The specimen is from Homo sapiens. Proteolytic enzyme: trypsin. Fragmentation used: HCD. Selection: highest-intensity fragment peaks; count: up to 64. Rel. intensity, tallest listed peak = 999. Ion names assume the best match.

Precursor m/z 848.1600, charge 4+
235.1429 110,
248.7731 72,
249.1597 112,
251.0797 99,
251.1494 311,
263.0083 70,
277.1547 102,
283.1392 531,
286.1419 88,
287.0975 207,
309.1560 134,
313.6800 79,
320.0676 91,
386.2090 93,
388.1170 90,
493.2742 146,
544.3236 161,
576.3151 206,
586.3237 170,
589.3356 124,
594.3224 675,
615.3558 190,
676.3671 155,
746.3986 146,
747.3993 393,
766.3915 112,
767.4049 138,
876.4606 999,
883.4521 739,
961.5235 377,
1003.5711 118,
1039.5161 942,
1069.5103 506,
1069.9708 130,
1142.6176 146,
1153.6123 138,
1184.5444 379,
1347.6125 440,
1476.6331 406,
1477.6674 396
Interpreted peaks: 544.3236 -> y4; 615.3558 -> y5; 746.3986 -> y6; 883.4521 -> y7; 1069.5103 -> y9; 1184.5444 -> y10; 1347.6125 -> y11; 1476.6331 -> y12; 1069.9708 -> y18²⁺; 251.1494 -> b2; 493.2742 -> b4; 594.3224 -> b5; 876.4606 -> b8; 1039.5161 -> b9; 576.3151 -> b5-H2O; 249.1597 -> int YL-CO; 277.1547 -> int YL; 283.1392 -> int PGQ
Proposed peptides: {"HLLETPGQYLVYN[+0.9840]GDLVEYDADHMAQLQR": "95%"}
Monoisotopic mass: 3388.6034 Da; Error: +2.2 ppm; Bond coverage: 14 of 28; Residues whose order the peaks leave open: H1-L2, L3-E4, P6-Q8, L10-V11, Y12-V17, A21-D22, Q26-R29